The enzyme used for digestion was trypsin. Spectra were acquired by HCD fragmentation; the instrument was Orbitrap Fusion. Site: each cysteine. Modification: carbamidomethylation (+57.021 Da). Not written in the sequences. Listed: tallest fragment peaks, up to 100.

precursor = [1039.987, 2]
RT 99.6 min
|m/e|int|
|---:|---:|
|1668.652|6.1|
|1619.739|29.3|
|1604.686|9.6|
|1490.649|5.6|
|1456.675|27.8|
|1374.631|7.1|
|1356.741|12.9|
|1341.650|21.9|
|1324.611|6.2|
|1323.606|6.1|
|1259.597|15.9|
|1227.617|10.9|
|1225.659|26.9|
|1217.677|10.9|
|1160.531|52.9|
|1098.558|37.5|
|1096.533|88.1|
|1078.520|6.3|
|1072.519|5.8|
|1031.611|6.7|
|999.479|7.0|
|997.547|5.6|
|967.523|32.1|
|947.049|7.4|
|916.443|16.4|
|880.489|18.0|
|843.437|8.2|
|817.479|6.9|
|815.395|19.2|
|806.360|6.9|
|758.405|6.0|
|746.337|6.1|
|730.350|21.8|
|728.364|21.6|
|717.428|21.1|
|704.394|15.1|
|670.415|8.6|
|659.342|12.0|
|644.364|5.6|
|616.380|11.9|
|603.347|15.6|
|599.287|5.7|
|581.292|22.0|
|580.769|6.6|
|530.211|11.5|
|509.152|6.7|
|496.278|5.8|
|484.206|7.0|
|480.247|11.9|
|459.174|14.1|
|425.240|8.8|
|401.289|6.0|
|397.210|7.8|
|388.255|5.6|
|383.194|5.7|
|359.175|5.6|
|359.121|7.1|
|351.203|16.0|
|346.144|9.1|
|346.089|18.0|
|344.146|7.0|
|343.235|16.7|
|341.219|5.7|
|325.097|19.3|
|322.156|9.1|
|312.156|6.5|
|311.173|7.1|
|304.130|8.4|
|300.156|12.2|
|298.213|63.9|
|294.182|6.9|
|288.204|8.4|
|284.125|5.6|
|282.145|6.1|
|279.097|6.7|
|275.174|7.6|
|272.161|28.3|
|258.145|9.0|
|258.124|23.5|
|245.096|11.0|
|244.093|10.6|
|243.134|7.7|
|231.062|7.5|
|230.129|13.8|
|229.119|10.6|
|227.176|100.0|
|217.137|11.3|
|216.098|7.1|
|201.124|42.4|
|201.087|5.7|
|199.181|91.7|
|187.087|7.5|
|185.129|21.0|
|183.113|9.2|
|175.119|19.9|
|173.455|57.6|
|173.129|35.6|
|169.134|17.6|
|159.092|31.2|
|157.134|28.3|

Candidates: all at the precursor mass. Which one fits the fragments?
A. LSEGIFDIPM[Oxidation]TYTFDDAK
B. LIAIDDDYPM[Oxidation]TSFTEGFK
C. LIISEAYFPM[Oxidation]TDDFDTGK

Answer: B
The counts of b and y ions that match are 1 for A, 12 for B and 1 for C.

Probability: 0.99
Identified fragments:
* 199.181 = a2
* 227.176 = b2
* 294.182 = y2
* 298.213 = b3
* 300.156 = AID internal
* 344.146 = IDD internal
* 346.089 = DDD internal
* 346.144 = PM[Oxidation]T internal
* 351.203 = y3
* 459.174 = IDDD internal
* 480.247 = y4
* 509.152 = DDDY internal
* 580.769 = y10(2+)
* 581.292 = y5
* 728.364 = y6
* 815.395 = y7
* 916.443 = y8
* 999.479 = y9-64
* 1096.533 = y10-64
* 1160.531 = y10
* 1259.597 = y11-64
* 1323.606 = y11
* 1324.611 = y11 M+1
* 1374.631 = y12-64
* 1604.686 = y14-64
Looks chimeric with: TVAWYDNEMSYTSQLIR, 2+, precursor 1038.99. Ions: y1 175.119, b2 201.124, b3 272.161, y2 288.204, y3 401.289, y5 616.380, y6 717.428, y7 880.489, y8 967.523, y9 1098.558, y11 1341.650, y12 1456.675, y13 1619.739